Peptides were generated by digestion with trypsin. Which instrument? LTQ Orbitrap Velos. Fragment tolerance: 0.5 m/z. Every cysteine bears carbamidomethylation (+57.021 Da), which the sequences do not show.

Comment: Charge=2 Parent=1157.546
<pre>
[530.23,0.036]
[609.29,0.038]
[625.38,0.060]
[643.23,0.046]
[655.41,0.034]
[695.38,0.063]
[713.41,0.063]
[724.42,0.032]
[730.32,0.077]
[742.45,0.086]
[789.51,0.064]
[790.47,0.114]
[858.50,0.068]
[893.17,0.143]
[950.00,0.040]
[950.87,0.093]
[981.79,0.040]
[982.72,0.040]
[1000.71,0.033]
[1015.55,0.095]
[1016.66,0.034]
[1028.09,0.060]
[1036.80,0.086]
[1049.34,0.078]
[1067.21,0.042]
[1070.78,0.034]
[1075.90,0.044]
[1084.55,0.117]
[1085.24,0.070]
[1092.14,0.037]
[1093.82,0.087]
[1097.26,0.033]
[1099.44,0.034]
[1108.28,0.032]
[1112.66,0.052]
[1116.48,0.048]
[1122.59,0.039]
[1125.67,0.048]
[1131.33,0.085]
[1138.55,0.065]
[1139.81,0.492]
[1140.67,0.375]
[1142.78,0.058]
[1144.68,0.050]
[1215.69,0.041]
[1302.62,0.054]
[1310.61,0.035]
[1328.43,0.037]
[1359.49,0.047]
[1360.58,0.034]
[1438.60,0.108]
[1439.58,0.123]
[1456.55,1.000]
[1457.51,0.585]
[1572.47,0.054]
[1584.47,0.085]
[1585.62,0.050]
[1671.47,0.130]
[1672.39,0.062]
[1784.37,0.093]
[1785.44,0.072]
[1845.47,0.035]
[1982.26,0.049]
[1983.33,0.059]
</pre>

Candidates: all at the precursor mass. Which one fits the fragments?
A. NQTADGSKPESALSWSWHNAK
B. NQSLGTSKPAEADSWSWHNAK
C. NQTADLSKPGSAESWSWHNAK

The peptide is NQTADLSKPGSAESWSWHNAK (C). Matched b and y ions stand at 14 for A, 9 for B and 24 for C.

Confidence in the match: very high
Ion assignments: y5 = 655.41, y6 = 742.45, y8 = 1015.55, y9 = 1144.68, y10 = 1215.69, y11 = 1302.62, y12 = 1359.49, y13 = 1456.55, y14 = 1584.47, y15 = 1671.47, y16^2+ = 893.17, y17^2+ = 950.87, y19^2+ = 1036.80, b5 = 530.23, b6 = 643.23, b7 = 730.32, b8 = 858.50, b11 = 1099.44, b15 = 1572.47, b20^2+ = 1084.55, y6-H2O = 724.42, y13-H2O = 1438.60, y13-NH3 = 1439.58, b6-H2O = 625.38, b7-NH3 = 713.41, y8 M+1 = 1016.66, y12 M+1 = 1360.58, y13 M+1 = 1457.51, y14 M+1 = 1585.62, y15 M+1 = 1672.39